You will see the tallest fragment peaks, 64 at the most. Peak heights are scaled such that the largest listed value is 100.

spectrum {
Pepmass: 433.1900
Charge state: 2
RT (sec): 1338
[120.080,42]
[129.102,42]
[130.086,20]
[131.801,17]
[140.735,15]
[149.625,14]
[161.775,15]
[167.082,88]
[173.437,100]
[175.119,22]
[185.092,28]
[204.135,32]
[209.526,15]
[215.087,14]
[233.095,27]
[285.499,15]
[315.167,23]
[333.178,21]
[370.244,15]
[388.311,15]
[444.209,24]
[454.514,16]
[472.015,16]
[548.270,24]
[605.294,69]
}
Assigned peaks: 204.135 [y2 +GK], 333.178 [y3 +E], 548.270 [y5 +SQ], 605.294 [y6 +G], 129.102 [y1-H2O], 130.086 [y1-NH3], 315.167 [y3-H2O], 444.209 [y4-NH3], 233.095 [a2]
Suggested sequence: EMGSQEGK
Est. probability: 0.98
Molecular formula: C33H56N10O15S
Calculated mass: 864.3647 Da
Mass error: +0.8 ppm
Share of listed intensity explained: 39%
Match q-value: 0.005
Species: Mus musculus
Order taken from the database: E1-M2, S4-Q5, G7-K8

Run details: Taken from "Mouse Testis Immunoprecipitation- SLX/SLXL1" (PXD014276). The origin of the sample is Mus musculus. Recorded for this sample: material: testis lysate; treatment: SLX/SLXL1 antibody immunoprecipitation. Cleaved with trypsin. The data were collected using HCD fragmentation.